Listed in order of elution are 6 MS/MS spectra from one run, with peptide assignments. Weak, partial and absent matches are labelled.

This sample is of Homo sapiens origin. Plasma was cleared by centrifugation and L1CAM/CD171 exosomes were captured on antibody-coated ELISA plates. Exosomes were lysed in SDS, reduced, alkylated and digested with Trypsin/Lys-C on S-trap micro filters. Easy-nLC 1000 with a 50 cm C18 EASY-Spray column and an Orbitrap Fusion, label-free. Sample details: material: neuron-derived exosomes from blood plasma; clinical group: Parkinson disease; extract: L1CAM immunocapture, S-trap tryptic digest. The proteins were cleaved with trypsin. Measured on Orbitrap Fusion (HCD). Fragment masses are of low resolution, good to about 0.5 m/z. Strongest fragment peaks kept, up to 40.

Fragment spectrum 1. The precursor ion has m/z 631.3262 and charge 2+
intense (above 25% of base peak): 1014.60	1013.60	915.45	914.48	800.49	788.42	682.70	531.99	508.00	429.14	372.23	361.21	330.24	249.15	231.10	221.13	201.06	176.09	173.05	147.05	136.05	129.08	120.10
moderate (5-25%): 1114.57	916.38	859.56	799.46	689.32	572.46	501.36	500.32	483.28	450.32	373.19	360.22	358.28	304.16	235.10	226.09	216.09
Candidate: FTVN(deam)NLAEPQK (70%); alternatively FTVNN(deam)LAEPQK (25%)
Protein's organism: Homo sapiens
Fragment ions for the first candidate: y8 at 914.48; y3 at 372.23; y9 at 1013.60; b2-H2O at 231.10; a2 at 221.13; b2 at 249.15; y8 isotope at 915.45; y9 isotope at 1014.60; b3-H2O at 330.24; y1-H2O at 129.08; y1 at 147.05; y4 at 501.36; y3 isotope at 373.19; y4-H2O at 483.28; y5 at 572.46; y7 at 799.46; y10 at 1114.57

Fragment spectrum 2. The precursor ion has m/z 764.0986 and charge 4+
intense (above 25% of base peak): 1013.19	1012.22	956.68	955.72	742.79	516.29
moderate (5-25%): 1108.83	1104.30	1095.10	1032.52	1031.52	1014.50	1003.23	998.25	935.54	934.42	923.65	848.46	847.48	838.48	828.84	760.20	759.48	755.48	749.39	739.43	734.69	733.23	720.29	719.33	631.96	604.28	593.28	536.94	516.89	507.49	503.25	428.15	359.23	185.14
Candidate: (fo)-HLSQDTGSPSGMRPWEDLPSQDTGSPSR (10%); alternatively HLSQDTGSPS(fo)GMRPWEDLPSQDTGSPSR (10%); alternatively HLSQDTGS(fo)PSGMRPWEDLPSQDTGSPSR (5%); alternatively HLS(fo)QDTGSPSGMRPWEDLPSQDTGSPSR (5%)
Fragment ions for the first candidate: b18++ at 1012.22; b17++ at 955.72; y10++ at 516.29; y5 at 503.25; y7 at 719.33; b7-H2O at 749.39; y6 at 604.28; y10 at 1031.52; y9 at 934.42; y7 isotope at 720.29; y10 isotope at 1032.52; y8 at 847.48; b20-H2O++ at 1095.10; y10-NH3 at 1014.50; b20++ at 1104.30; y9 isotope at 935.54; y3 at 359.23; b8++ or y4-H2O at 428.15; b18-H2O++ at 1003.23; y8 isotope at 848.46

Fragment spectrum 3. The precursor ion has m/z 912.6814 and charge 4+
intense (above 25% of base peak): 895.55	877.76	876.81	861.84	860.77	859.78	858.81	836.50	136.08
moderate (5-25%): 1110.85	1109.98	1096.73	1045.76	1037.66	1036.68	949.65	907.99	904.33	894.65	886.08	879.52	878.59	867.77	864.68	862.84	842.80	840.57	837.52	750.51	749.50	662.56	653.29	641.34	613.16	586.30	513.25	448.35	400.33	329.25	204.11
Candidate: N(deam)GVGTSSSM(ox)GSGVSDDVFSSSRHESVSKISTISSVR (35%)
Fragment ions: b10 at 895.55; y7 at 749.50; b19-H2O++ at 886.08; b7-H2O at 586.30; y4 at 448.35; y6 at 662.56; b4 at 329.25

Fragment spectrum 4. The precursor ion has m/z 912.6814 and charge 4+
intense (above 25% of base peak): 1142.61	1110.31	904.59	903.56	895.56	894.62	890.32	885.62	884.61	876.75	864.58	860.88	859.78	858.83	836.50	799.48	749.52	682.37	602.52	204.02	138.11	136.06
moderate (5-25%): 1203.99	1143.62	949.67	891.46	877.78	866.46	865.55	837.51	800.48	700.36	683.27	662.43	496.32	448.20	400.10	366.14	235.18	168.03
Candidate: unidentified

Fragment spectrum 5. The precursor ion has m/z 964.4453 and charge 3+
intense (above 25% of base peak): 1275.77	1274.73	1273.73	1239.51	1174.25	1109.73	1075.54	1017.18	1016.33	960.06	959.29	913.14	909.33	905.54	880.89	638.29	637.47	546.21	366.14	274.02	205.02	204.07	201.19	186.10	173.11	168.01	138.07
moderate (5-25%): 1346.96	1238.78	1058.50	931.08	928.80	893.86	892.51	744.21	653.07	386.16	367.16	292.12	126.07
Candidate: no reliable match

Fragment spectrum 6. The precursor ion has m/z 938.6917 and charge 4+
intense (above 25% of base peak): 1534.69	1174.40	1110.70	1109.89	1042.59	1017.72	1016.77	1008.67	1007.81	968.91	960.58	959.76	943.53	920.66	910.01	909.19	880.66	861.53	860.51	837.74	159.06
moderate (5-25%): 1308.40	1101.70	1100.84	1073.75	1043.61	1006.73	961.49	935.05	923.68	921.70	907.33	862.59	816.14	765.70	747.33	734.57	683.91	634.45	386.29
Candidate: YFAHS(fo)ILTVSEEEWNTGETYTC(cam)VVAHEALPNR (40%); alternatively (fo)-YFAHSILTVSEEEWNTGETYTC(cam)VVAHEALPNR (25%)
Fragment ions for the first candidate: y16++ at 909.19; y18++ at 1016.77; y17++ at 959.76; imm. W at 159.06; y19++ at 1109.89; b9-H2O at 1042.59; b7 at 860.51; b13 at 1534.69; y20++ at 1174.40; b16++ at 968.91; y15++ at 880.66; b8-H2O at 943.53; y14++ at 816.14; b9-H2O isotope at 1043.61; y13++ at 765.70; y8 at 907.33; y9 at 1006.73; y3 at 386.29; y19-H2O++ or y19-NH3++ at 1100.84; y12++ at 683.91; b6 at 747.33